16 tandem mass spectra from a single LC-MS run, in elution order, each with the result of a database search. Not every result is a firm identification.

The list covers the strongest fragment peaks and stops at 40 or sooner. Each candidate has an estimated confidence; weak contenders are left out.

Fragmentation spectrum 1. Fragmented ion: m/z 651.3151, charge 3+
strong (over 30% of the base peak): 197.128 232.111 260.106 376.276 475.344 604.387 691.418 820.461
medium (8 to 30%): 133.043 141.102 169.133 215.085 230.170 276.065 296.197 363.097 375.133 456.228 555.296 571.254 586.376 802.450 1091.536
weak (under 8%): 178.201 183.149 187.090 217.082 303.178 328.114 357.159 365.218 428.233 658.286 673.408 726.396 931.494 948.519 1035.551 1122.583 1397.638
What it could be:
1. C[Carbamidomethyl]VPVVC[Carbamidomethyl]DSSQESEVK[TMT6plex] [99%]
Precursor mass error: +0.3 ppm | Share of listed intensity explained: 91% | From protein: Dehydrogenase/reductase SDR family member 1 (Dhrs1, Q99L04) | Residues: 58-72
Peak labels: a1 133.043; internal VP-CO 169.133; internal VP 197.128; internal ES 217.082; tag ion 230.170; a2 232.111; b2 260.106; internal C[Carbamidomethyl]D 276.065; internal VPV 296.197; b3 357.159; internal C[Carbamidomethyl]DS 363.097; internal VC[Carbamidomethyl]D 375.133; y1 376.276; a4 428.233; b4 456.228; y2 475.344; b5 555.296; internal PVVC[Carbamidomethyl]D 571.254; y3-H2O 586.376; y3 604.387; internal PVVC[Carbamidomethyl]DS 658.286; y4-H2O 673.408; y4 691.418; y5-H2O 802.450; y5 820.461; y6-NH3 931.494; y6 948.519; y7 1035.551; y8 1122.583; y10 1397.638

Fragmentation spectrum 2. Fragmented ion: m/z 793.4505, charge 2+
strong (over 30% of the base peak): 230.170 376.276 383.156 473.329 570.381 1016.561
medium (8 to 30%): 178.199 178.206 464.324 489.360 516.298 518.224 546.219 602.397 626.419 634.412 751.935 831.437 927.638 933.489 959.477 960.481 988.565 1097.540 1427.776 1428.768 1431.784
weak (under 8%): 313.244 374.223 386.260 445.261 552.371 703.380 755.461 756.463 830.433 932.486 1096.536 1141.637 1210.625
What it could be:
1. [TMT6plex]-GSAAWQEHLK[TMT6plex] via the M+1 peak [99%]
Share of listed intensity explained: 36% | From protein: Bifunctional glutamate/proline--tRNA ligase (Eprs1, Q8CGC7) | Residues: 130-139
Peak labels: tag ion 230.170; b2 374.223; y1 376.276; b3 445.261; y2 489.360; b4 516.298; y3 626.419; y4 755.461; y4 13C 756.463; b6 830.433; b6 13C 831.437; b7 959.477; b7 13C 960.481; b8 1096.536; b8 13C 1097.540

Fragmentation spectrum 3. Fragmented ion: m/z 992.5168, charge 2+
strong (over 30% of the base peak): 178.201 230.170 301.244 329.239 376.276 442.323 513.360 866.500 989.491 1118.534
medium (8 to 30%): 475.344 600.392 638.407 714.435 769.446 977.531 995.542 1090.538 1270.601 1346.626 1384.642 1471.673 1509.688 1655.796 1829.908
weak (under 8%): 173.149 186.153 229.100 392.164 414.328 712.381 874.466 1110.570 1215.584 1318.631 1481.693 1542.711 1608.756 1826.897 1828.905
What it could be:
1. [TMT6plex]-VLASNC[Carbamidomethyl]DEPMYVK[TMT6plex] [99%]
Precursor mass error: -1.0 ppm | Share of listed intensity explained: 90% | From protein: Small ribosomal subunit protein eS12 (Rps12, P63323) | Residues: 51-63
Peak labels: internal PM 229.100; tag ion 230.170; a1 301.244; b1 329.239; y1 376.276; internal PMY 392.164; a2 414.328; b2 442.323; y2 475.344; b3 513.360; b4 600.392; y3 638.407; b5 714.435; y4 769.446; y5 866.500; b6 874.466; y6-H2O 977.531; b7 989.491; y6 995.542; a8 1090.538; y7 1110.570; b8 1118.534; b9 1215.584; y8 1270.601; a10 1318.631; b10 1346.626; y9 1384.642; y10 1471.673; a11 1481.693; b11 1509.688; y11 1542.711; b12 1608.756; y12 1655.796

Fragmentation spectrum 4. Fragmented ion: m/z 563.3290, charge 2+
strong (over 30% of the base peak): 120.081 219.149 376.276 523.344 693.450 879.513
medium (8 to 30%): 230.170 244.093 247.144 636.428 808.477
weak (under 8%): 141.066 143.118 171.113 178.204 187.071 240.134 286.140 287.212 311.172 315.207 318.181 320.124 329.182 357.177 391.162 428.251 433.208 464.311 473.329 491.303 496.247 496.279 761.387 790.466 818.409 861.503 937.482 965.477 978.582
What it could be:
1. FVADGIFK[TMT6plex] [99%]
Precursor mass error: +0.1 ppm | Share of listed intensity explained: 89% | From protein: Small ribosomal subunit protein uS3 (Rps3, P62908) | Residues: 11-18
Peak labels: imm. F 120.081; internal VA-CO 143.118; internal VA 171.113; internal AD 187.071; a2 219.149; tag ion 230.170; internal ADG 244.093; b2 247.144; internal VAD 286.140; b3 318.181; internal ADGI 357.177; y1 376.276; b4 433.208; y2 523.344; y3 636.428; y4 693.450; y5-H2O 790.466; y5 808.477; y6-H2O 861.503; y6 879.513; y7 978.582

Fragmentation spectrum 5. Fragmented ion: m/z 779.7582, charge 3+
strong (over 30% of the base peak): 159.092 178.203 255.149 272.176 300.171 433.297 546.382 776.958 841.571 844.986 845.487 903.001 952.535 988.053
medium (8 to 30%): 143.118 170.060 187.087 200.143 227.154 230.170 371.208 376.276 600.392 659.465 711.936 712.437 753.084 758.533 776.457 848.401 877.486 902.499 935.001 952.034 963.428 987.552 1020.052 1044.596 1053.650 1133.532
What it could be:
1. WLAVDHENVRPDM[Oxidation]VLLGK[TMT6plex] [85%]
Precursor mass error: +0.6 ppm | Share of listed intensity explained: 36% | From protein: Ornithine aminotransferase, mitochondrial (Oat, P29758) | Residues: 275-292
Peak labels: imm. W 159.092; tag ion 230.170; a2 272.176; b2 300.171; b3 371.208; y1 376.276; y2 433.297; y3 546.382; y4 659.465; y5 758.533; y6-CH4SO 841.571; y8-CH4SO 1053.650

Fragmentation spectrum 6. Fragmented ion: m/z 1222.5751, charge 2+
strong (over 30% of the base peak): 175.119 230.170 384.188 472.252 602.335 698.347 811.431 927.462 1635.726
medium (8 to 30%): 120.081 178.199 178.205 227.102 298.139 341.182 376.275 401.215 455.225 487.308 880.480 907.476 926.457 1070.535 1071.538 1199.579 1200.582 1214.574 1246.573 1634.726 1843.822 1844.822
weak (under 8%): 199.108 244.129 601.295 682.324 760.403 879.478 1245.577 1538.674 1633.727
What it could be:
1. K[TMT6plex]EDGTFYEFGDDIPEAPER [85%]
2. [TMT6plex]-KEDGTFYEFGDDIPEAPER [10%]
Precursor mass error: -1.1 ppm | Share of listed intensity explained: 65% | From protein: Asparagine--tRNA ligase, cytoplasmic (Nars1, Q8BP47) | Residues: 418-436
Peak labels, assuming the first: imm. F 120.081; y1 175.119; internal PE-CO 199.108; internal PE 227.102; tag ion 230.170; internal PEA 298.139; y3-NH3 384.188; y3 401.215; y4-NH3 455.225; y4 472.252; b2 487.308; y5 601.295; b3 602.335; y6 698.347; b5 760.403; y7 811.431; a6 879.478; b6 907.476; y8 926.457; b7 1070.535; b8 1199.579; y11 1245.577; b12 1633.727

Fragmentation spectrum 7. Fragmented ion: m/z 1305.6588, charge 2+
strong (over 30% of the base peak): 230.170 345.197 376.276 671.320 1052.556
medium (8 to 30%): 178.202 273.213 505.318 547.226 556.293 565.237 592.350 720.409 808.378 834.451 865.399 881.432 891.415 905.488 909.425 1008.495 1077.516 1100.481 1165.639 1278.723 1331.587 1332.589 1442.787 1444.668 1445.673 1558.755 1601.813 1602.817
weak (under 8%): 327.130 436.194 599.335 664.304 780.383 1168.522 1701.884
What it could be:
1. [TMT6plex]-DPNDHTVC[Carbamidomethyl]YLLFANQSEK[TMT6plex] via the M+1 peak [99%]
Share of listed intensity explained: 83% | From protein: NADH-cytochrome b5 reductase 3 (Cyb5r3, Q9DCN2) | Residues: 197-214
Peak labels: tag ion 230.170; internal PND 327.130; b1 345.197; y1 376.276; y2 505.318; b3 556.293; internal PNDHT 565.237; y3 592.350; internal PNDHTV 664.304; b4 671.320; y4 720.409; a5 780.383; b5 808.378; y5 834.451; a6 881.432; b6-H2O 891.415; y6 905.488; b6 909.425; b7 1008.495; y7 1052.556; y8 1165.639; b8 1168.522; y9 1278.723; b9 1331.587; b9 13C 1332.589; b10 1444.668; b10 13C 1445.673; y11 1601.813; y11 13C 1602.817

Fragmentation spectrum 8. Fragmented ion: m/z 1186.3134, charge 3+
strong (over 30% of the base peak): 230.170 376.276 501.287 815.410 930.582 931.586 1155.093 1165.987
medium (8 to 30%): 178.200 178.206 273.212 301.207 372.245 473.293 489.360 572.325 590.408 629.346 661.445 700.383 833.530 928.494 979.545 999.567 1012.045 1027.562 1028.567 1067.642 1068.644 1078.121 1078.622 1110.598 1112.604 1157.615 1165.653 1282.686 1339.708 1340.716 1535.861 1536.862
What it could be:
1. [TMT6plex]-AAEAGADLVM[Oxidation]LDN[Deamidated]FK[TMT6plex]PEELHPTAATLK[TMT6plex] [75%]
2. [TMT6plex]-AAEAGADLVM[Oxidation]LDNFK[TMT6plex]PEELHPTAATLK[TMT6plex] via the M+1 peak [15%]
From protein: Nicotinate-nucleotide pyrophosphorylase [carboxylating] (Qprt, Q91X91) | Residues: 211-237
Peak labels, assuming the first: tag ion 230.170; a1 273.212; b1 301.207; b2 372.245; y1 376.276; a3 473.293; y2 489.360; b3 501.287; b4 572.325; y3 590.408; b5 629.346; y4 661.445; b6 700.383; b7 815.410; y6 833.530; b8 928.494; y7 930.582; y7 13C 931.586; a9 999.567; b9 1027.562; b9 13C 1028.567; y8 1067.642; y15++ 1078.121; y15++ 13C 1078.622; b10-CH4SO 1110.598; y12 1535.861

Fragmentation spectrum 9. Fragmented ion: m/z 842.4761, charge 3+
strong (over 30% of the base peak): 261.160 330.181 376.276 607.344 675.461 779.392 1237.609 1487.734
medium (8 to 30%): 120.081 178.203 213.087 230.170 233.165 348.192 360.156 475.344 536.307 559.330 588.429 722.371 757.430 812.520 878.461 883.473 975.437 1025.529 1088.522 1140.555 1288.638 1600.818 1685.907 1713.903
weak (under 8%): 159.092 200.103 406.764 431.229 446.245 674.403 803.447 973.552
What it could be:
1. AQSLLSTDREASIDILHSIVK[TMT6plex] [90%]
Precursor mass error: +0.0 ppm | Share of listed intensity explained: 27% | From protein: 26S proteasome non-ATPase regulatory subunit 11 (Psmd11, Q8BG32) | Residues: 12-32
Peak labels: b2 200.103; tag ion 230.170; y1 376.276; y5++ 406.764; y2 475.344; y3 588.429; y4 675.461; y5 812.520; b14 1487.734; b15 1600.818; a16 1685.907; b16 1713.903

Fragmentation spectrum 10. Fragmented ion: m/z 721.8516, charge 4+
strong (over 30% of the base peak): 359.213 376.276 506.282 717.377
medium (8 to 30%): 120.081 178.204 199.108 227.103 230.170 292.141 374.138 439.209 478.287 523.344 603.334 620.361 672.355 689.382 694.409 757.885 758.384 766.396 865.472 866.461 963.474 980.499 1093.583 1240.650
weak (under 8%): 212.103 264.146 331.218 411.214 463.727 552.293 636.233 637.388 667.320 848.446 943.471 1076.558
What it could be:
1. [TMT6plex]-EFPNPEM[Oxidation]FDPGHFLNGN[Deamidated]GNFK[TMT6plex] via the M+1 peak [55%]
2. [TMT6plex]-EFPNPEM[Oxidation]FDPGHFLN[Deamidated]GNGNFK[TMT6plex] via the M+1 peak [35%]
From protein: Cytochrome P450 2C29 (Cyp2c29, Q64458) | Residues: 400-420
Peak labels, assuming the first: imm. F 120.081; internal PE-CO 199.108; internal PN 212.103; internal PE 227.103; tag ion 230.170; internal PGH 292.141; a1 331.218; b1 359.213; internal PEM[Oxidation] 374.138; y1 376.276; internal PGHF 439.209; a2 478.287; b2 506.282; y2 523.344; internal PGHFL 552.293; b3 603.334; y3-NH3 620.361; internal PEM[Oxidation]FD 636.233; y3 637.388; a4 689.382; y4 694.409; b4 717.377; y12-NH3++ 757.885; y12-NH3++ 13C 758.384; y12++ 766.396; y6 866.461; b6 943.471; y7-NH3 963.474; y7 980.499; y8-NH3 1076.558; y8 1093.583; y9 1240.650

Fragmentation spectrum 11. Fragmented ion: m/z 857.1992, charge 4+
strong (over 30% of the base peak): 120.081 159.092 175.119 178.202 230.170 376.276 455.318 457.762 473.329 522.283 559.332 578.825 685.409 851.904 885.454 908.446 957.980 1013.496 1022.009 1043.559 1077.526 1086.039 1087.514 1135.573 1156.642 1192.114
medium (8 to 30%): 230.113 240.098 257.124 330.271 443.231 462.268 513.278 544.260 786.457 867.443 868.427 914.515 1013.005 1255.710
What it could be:
1. K[TMT6plex]PTETQELVQQVLSLATQDSDNPDLRDR [99%]
Precursor mass error: +1.2 ppm | Share of listed intensity explained: 82% | From protein: AP-1 complex subunit beta-1 (Ap1b1, O35643) | Residues: 495-522
Peak labels: y1 175.119; internal TQ 230.113; tag ion 230.170; internal QQ 257.124; a1 330.271; y7++ 443.231; b2 455.318; b6++ 457.762; b7-H2O++ 513.278; b7++ 522.283; y9++ 544.260; y4 559.332; b8++ 578.825; b4 685.409; b5 786.457; y15++ 851.904; y7-H2O 867.443; y7-NH3 868.427; y7 885.454; y16++ 908.446; b6 914.515; y17++ 957.980; y18-H2O++ 1013.005; y18-NH3++ 1013.496; y18++ 1022.009; b7 1043.559; y19-NH3++ 1077.526; y19++ 1086.039; y9 1087.514; y20++ 1135.573; b8 1156.642; y21++ 1192.114; b9 1255.710

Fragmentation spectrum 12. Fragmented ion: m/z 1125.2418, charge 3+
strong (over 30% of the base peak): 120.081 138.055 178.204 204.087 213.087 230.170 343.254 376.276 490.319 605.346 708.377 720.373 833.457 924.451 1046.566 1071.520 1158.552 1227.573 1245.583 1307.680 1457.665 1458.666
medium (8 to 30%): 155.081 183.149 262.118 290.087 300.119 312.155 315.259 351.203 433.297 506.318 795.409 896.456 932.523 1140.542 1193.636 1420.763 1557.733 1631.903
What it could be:
1. [TMT6plex]-IYSDSEFSSPDVQGPIINFNVLDDGGK[TMT6plex] via the M+2 peak [99%]
Share of listed intensity explained: 85% | From protein: Molybdenum cofactor sulfurase (Mocos, Q14CH1) | Residues: 374-400
Peak labels: imm. F 120.081; internal GP 155.081; internal PD 213.087; tag ion 230.170; internal NF 262.118; internal SPD 300.119; internal PDV 312.155; a1 315.259; b1 343.254; y1 376.276; y2 433.297; y3 490.319; b2 506.318; y4 605.346; b4 708.377; y5 720.373; b5 795.409; y6 833.457; a6 896.456; b6 924.451; y7 932.523; y8 1046.566; b7 1071.520; b8-H2O 1140.542; b8 1158.552; y9 1193.636; b9-H2O 1227.573; b9 1245.583; y10 1307.680; y11 1420.763; b11 1457.665; b11 13C 1458.666

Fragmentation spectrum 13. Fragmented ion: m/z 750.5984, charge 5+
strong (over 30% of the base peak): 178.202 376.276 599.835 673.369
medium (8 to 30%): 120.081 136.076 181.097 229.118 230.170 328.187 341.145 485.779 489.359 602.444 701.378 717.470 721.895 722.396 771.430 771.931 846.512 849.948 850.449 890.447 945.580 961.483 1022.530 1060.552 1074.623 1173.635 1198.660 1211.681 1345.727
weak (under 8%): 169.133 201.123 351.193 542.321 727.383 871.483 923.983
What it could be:
1. [TMT6plex]-RAEDGIVLDFPVYPTFPQDFHEVEDLIK[TMT6plex] via the M+1 peak [98%]
Share of listed intensity explained: 81% | From protein: Phenazine biosynthesis-like domain-containing protein 1 (Pbld1, Q9DCG6) | Residues: 114-141
Peak labels: imm. F 120.081; imm. Y 136.076; internal LD-CO 201.123; internal LD 229.118; tag ion 230.170; internal VLD 328.187; internal PQD 341.145; b4++ 351.193; y1 376.276; b7++ 485.779; y2 489.359; b8++ 542.321; b9++ 599.835; y3 602.444; b10++ 673.369; b4 701.378; y4 717.470; b11++ 721.895; b11++ 13C 722.396; b12++ 771.430; b12++ 13C 771.931; y5 846.512; y12++ 849.948; y12++ 13C 850.449; b6 871.483; y6 945.580; y15++ 1022.530; y7 1074.623; b9 1198.660; y8 1211.681; b10 1345.727

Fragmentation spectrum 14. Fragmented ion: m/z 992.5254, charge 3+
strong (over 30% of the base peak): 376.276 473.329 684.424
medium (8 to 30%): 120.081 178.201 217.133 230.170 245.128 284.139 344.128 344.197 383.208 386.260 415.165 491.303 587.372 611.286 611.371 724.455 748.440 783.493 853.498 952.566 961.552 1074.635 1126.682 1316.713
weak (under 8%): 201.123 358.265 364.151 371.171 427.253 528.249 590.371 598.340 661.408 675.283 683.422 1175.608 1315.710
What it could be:
1. SFGTTISPWVVPMDALM[Oxidation]PFVVPNPK[TMT6plex] [55%]
2. SFGTTISPWVVPM[Oxidation]DALMPFVVPNPK[TMT6plex] [30%]
From protein: Fumarylacetoacetase (Fah, P35505) | Residues: 254-278
Peak labels, assuming the first: imm. F 120.081; internal IS 201.123; internal PF-CO 217.133; tag ion 230.170; internal PF 245.128; internal PW 284.139; internal PMD 344.128; internal PFV 344.197; y1-H2O 358.265; internal SPW 371.171; y1 376.276; internal PWV 383.208; internal PMDA 415.165; y2 473.329; internal PMDAL 528.249; y3 587.372; internal PMDALM[Oxidation] 675.283; y4 684.424; y5 783.493; y8 1126.682; b11 1175.608

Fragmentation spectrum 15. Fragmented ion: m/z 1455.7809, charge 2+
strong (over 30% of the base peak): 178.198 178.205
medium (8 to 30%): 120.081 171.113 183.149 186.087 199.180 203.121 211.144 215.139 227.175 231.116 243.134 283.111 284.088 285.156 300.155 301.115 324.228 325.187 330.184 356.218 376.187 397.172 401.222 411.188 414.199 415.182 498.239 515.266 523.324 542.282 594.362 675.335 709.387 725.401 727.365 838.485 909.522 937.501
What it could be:
1. MVVANPILAQADIDFLLGELELLGQDL [90%]
Precursor mass error: +0.4 ppm | Share of listed intensity explained: 46% | From protein: Cysteine sulfinic acid decarboxylase (Csad, Q9DBE0) | Residues: 467-493
Peak labels: imm. F 120.081; a2 203.121; b2 231.116; internal VAN 285.156; internal ADI 300.155; internal GQD 301.115; internal PIL 324.228; internal NPI 325.187; b3 330.184; internal LEL 356.218; internal IDF 376.187; b4 401.222; y4-H2O 414.199; y4-NH3 415.182; b5-NH3 498.239; b5 515.266; internal PILAQ 523.324; internal PILAQA 594.362; b7 725.401; b8 838.485; b9 909.522

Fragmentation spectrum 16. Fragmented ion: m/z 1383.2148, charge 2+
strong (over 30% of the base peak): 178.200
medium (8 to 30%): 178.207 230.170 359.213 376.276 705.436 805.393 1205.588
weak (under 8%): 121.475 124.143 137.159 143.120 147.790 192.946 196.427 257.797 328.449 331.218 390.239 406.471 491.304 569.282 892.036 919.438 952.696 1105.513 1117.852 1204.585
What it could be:
1. [TMT6plex]-EPSFDNWVIEEANWLTLDK[TMT6plex] via the M+1 peak [90%]
Share of listed intensity explained: 35% | From protein: Glycine N-methyltransferase (Gnmt, Q9QXF8) | Residues: 105-123
Peak labels: tag ion 230.170; a1 331.218; b1 359.213; y1 376.276; y2 491.304; y4 705.436; b5 805.393; b6 919.438; b7 1105.513; b8 1204.585; b8 13C 1205.588

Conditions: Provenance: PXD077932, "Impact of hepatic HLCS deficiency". Organism: Mus musculus. Recorded for this sample: run type: fraction series; material: liver; genotype: Hlcs floxed; time: 24 h fasted; tmt mix: eGFP-injected control and iCre-injected Hlcs liver knockout; fraction: 4. Peptides were generated by digestion with trypsin. Spectra from Orbitrap Fusion Lumos, fragmentation method HCD.